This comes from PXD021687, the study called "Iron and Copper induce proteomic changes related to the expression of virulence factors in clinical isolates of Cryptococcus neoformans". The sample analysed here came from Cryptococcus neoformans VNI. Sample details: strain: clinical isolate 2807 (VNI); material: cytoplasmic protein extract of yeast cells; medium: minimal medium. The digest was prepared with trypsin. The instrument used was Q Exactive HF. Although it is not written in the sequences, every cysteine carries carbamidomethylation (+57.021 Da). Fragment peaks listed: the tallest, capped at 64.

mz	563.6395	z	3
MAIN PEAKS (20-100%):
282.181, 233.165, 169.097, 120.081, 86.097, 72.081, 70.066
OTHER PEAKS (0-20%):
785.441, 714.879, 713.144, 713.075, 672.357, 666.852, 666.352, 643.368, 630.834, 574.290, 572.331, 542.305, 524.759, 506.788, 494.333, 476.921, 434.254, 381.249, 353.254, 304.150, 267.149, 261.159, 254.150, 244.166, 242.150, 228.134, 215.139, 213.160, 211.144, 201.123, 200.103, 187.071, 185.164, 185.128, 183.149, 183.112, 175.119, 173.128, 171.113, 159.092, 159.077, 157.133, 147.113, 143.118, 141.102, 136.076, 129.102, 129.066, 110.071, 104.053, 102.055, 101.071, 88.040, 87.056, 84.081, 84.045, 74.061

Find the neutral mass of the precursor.
The expression (m/z − 1.00728) × 3 evaluates to 1687.897 Da.

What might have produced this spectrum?
FIPALVINEEEMKR
How sure: 0.99

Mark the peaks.
175.119 y(1), 434.254 y(3), 524.759 y(8)++, 574.290 y(9)++, 630.834 y(10)++, 666.352 y(11)++, 714.879 y(12)++, 476.921 y(12)+++, 261.159 b(2), 233.165 a(2), 141.102 int. PA-CO, 157.133 int. AL-CO, 169.097 int. PA, 183.149 int. IP-CO, 185.128 int. AL, 185.164 int. LV-CO, 211.144 int. IP, 213.160 int. LV, 228.134 int. IN, 282.181 int. IPA, 381.249 int. PALV, 494.333 int. PALVI, 70.066 Imm-P, 72.081 Imm-V, 84.045 Imm-E-H2O, 84.081 Imm-K-NH3, 86.097 Imm-L/I, 87.056 Imm-N, 102.055 Imm-E, 104.053 Imm-M, 120.081 Imm-F, 666.852 y(11)++ M+1